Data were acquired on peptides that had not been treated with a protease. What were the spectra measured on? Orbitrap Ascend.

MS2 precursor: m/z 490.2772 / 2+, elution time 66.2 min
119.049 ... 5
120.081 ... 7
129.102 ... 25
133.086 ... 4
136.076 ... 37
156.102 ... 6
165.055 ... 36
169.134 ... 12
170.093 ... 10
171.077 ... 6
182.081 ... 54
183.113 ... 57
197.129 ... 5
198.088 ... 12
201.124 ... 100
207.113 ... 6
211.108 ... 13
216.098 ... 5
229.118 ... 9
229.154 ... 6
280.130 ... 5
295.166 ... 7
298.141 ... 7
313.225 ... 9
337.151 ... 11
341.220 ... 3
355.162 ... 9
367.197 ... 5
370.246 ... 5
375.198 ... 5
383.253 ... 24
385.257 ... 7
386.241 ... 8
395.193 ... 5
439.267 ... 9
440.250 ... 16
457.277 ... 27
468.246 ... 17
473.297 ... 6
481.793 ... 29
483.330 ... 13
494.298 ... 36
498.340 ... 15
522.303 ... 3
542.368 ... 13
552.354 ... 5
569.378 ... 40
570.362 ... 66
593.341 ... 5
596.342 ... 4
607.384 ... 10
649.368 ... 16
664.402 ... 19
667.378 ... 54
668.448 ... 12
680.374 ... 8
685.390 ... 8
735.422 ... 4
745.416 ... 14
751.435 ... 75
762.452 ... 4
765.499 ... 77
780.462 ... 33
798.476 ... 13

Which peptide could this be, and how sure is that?
EVSGIKALY (99%)

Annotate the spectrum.
182.081  y(1)
295.166  y(2)
494.298  y(4)
607.384  y(5)
664.402  y(6)
751.435  y(7)
229.118  b(2)
685.390  b(7)
798.476  b(8)
211.108  b(2)-18
298.141  b(3)-18
355.162  b(4)-18
468.246  b(5)-18
596.342  b(6)-18
667.378  b(7)-18
780.462  b(8)-18
201.124  a(2)
313.225  internal-IKA
370.246  internal-GIKA
386.241  internal-SGIK
136.076  immonium Y

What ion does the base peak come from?
The peak at m/z 201.124 is a(2): the first 2 residues (EV), charge 1+, minus CO.